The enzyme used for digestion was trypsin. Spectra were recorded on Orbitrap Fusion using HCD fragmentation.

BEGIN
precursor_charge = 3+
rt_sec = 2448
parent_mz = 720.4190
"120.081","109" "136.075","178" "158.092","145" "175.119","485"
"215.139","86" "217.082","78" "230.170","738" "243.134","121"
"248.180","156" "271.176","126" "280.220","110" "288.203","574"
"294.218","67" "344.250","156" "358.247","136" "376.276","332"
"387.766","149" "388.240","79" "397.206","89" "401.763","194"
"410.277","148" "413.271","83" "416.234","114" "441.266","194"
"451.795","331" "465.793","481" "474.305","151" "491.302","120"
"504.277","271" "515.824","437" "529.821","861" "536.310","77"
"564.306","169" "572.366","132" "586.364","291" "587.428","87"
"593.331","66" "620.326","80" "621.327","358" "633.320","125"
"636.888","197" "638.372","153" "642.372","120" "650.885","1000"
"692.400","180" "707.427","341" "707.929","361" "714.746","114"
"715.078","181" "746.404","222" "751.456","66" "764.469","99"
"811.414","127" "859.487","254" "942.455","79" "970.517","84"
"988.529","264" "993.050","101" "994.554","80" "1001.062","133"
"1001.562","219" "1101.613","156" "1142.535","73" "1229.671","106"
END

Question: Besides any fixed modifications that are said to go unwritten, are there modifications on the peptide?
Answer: Reportable modification: yes; a TMT 6/10/11-plex tag on the N-terminus and a TMT 6/10/11-plex tag on K1.

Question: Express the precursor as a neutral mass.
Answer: Applying (m/z − 1.00728) × 3 yields 2158.235 Da.

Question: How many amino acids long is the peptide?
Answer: Residues: 14.

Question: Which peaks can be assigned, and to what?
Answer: 158.09 y1-NH3, 175.12 y1, 215.14 internal-LE-CO, 217.08 internal-ES, 230.17 whole tag, 243.13 internal-LE, 271.18 y2-NH3, 288.20 y2, 294.22 b1(2+), 358.25 b2(2+), 401.76 b3(2+), 465.79 b4(2+), 504.28 y4, 529.82 b5(2+), 586.36 b6(2+), 587.43 b1, 633.32 y5, 642.37 b7-NH3(2+), 650.89 b7(2+), 707.43 b8(2+), 707.93 b8(2+)+i, 714.75 prec-NH3(3+), 715.08 prec-NH3(3+)+i, 746.40 y6, 859.49 y7, 970.52 y8-H2O, 988.53 y8, 1101.61 y9, 1229.67 y10

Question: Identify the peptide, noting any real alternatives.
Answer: (+229.16)-K(+229.16)QSQQLELLESELR
Match probability: 99%

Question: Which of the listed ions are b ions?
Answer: b1, b2, b3, b4, b5, b6, b7 and b8.